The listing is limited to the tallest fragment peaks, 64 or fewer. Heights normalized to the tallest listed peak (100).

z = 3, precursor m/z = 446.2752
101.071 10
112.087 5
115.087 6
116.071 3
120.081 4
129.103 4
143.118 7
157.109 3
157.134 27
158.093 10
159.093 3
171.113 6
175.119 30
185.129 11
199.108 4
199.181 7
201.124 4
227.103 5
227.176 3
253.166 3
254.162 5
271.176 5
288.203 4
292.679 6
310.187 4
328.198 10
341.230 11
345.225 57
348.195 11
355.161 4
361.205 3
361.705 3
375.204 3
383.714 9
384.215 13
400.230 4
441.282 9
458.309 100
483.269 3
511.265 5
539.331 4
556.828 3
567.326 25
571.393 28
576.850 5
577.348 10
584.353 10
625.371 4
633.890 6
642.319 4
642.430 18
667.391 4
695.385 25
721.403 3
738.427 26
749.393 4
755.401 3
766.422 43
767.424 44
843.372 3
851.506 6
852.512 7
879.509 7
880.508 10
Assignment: ALRPEQAILGLR (0.99)
Chemical formula: C59H105N19O16 | Calculated monoisotopic mass: 1335.7987 Da | Precursor error: +3.8 ppm | Share of listed intensity explained: 77% | Bond coverage: 9 of 11 | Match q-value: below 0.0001 | Observed mass: 1335.804 Da | Residues the ladder does not order: A1-L2, P4-E5
Fragment matches: 458.309: y4; 345.225: y3; 766.422: b7; 175.119: y1; 571.393: y5; 157.134: a2; 738.427: a7; 567.326: b5; 695.385: b6; 642.430: y6; 185.129: b2; 348.195: b6^2; 341.230: b3; 101.071: imm. Q; 158.093: y1-17; 328.198: y3-17; 383.714: b7^2; 441.282: y4-17; 199.181: internal IL-28; 879.509: b8; 143.118: internal LG-28; 171.113: internal LG; 851.506: a8; 271.176: y2-17; 254.162: internal RP; 511.265: internal RPEQ; 112.087: imm. R-17; 227.103: internal PE; 576.850: y10^2; 539.331: a5; 355.161: internal PEQ; 667.391: a6; 288.203: y2; 749.393: b7-17; 199.108: internal PE-28; 375.204: b7-17^2; 227.176: internal IL; 157.109: y1-18

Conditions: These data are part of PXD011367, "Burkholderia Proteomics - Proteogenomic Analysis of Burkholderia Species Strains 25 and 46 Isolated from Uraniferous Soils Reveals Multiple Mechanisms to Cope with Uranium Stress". Source species: Burkholderia sp. H5.7(2011). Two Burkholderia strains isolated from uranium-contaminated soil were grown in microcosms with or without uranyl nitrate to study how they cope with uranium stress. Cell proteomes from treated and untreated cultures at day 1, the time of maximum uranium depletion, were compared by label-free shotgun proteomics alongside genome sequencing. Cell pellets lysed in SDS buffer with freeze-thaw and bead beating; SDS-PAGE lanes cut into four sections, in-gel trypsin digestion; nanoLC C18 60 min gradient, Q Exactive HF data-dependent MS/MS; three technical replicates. Conditions of this sample: strain: SRS-46; genome: SAMN08567954; material: cells; treatment: untreated (no uranium); dose: 0 µM uranium; time: 1 day; medium: 4 M medium with 0.04% yeast extract. Protease used: trypsin.